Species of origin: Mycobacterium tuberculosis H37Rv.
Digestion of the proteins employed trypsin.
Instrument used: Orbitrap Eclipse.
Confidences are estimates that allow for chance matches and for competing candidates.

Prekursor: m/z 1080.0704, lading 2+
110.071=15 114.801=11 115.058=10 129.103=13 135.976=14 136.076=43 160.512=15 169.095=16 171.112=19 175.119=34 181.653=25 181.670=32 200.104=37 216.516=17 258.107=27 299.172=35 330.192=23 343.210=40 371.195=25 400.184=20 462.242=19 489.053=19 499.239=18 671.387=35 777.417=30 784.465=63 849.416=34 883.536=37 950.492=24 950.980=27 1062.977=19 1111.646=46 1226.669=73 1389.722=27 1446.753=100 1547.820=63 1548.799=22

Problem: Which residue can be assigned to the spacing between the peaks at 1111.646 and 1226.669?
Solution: A gap of 115.023 fits aspartate (D), residue mass 115.027.

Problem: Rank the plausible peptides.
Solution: {"VAAQELTGYDEVVLATGVAPR": "near certain"}

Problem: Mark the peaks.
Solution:
y1 175.12
y3 343.21
y7 671.39
y8 784.47
y9 883.54
y11 1111.65
y12 1226.67
y13 1389.72
y14 1446.75
y15 1547.82
b2 171.11
y18-H2O 2+ 950.49
y18-NH3 2+ 950.98
int(AP) 169.10
int(AQ) 200.10
int(QE) 258.11
int(QEL) 371.20
int(AAQE) 400.18
imm(Y) 136.08

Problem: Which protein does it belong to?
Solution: Probable NADPH dependent 2,4-dienoyl-CoA reductase FadH (2,4-dienoyl coenzyme A reductase) (4-enoyl-CoA reductase) (fadH, O50431), residues 451 to 471.